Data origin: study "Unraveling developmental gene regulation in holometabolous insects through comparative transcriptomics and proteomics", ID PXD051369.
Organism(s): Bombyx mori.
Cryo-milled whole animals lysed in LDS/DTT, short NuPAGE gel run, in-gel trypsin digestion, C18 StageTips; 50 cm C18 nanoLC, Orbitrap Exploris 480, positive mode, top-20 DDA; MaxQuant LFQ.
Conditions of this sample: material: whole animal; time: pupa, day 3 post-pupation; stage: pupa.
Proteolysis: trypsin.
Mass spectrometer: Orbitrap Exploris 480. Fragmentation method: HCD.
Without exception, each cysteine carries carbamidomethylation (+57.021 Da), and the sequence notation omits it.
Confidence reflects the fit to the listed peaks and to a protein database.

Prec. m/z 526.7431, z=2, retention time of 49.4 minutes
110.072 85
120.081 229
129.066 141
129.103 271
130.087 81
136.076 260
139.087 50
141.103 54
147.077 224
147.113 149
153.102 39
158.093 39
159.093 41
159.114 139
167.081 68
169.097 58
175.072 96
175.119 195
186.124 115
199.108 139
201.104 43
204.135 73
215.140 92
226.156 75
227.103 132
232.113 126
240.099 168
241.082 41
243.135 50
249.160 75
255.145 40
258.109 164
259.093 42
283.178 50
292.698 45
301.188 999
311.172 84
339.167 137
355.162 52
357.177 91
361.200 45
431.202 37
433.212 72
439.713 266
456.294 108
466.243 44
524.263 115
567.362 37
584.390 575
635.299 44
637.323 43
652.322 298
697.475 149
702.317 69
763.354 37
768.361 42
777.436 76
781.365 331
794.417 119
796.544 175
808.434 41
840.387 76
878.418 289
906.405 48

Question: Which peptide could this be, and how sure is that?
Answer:
* SSPEQYWR [99%]

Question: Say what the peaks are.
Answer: 175.119 = y1 | 361.200 = y2 | 524.263 = y3 | 652.322 = y4 | 781.365 = y5 | 878.418 = y6 | 439.713 = y6^2 | 175.072 = b2 | 158.093 = y1-17 | 635.299 = y4-17 | 763.354 = y5-18 | 431.202 = y6-17^2 | 147.077 = a2 | 355.162 = internal PEQ | 136.076 = immonium Y | 159.093 = immonium W

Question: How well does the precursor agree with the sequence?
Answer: The computed m/z is 526.7434; the error is therefore -0.6 ppm.

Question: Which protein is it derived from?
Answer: Spectrin beta chain (A0A8R2R021), residues 2300 to 2307; number of other genes with the same peptide: 9.

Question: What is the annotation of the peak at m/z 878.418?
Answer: The m/z 878.418 peak is y6, meaning the last 6 residues (PEQYWR), charge 1+.

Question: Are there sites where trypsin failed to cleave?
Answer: There are none.